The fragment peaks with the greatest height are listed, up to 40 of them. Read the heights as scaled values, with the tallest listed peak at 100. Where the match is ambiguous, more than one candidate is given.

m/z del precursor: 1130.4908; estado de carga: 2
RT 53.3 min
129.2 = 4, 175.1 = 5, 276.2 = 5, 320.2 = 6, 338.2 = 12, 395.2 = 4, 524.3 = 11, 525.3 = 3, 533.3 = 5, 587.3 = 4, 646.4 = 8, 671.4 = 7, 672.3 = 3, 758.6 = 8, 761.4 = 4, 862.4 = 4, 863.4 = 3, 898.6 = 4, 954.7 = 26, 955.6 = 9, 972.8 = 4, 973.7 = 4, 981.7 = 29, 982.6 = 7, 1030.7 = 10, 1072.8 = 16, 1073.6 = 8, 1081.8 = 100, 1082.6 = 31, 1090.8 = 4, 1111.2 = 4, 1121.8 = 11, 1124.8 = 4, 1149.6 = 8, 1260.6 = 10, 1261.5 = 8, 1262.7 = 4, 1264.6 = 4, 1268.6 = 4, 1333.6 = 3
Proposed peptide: SLHGEFSAS[Phospho]DSSLTDIQETR
Confidence: 70%
Other possibilities: SLHGEFS[Phospho]ASDSSLTDIQETR (25%)
Neutral mass: 2258.967 Da
Assignments under the best match: 1081.8 is precursor-H3PO4++, 981.7 is y18-H3PO4++, 338.2 is b3, 1121.8 is precursor-H2O++, 524.3 is b5, 1030.7 is y18++, 1149.6 is y10, 646.4 is y5, 671.4 is b6, 320.2 is b3-H2O, 533.3 is y4, 276.2 is y2, 175.1 is y1, 862.4 is y7, 395.2 is b4, 761.4 is y6, 898.6 is b9-H3PO4, 1264.6 is y11, 1333.6 is y12-H3PO4, 525.3 is b5 iso1, 672.3 is b6 iso1

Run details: The sample originates from Mus musculus. The sample: strain: TX1072 female embryonic stem cell line or derived clone; material: embryonic stem cell nuclear extract; extract: anti-FLAG immunoprecipitation, on-bead digest. The digestion used trypsin. Measured on Orbitrap Fusion (HCD). Low-resolution MS/MS; allow 0.5 m/z on fragment masses.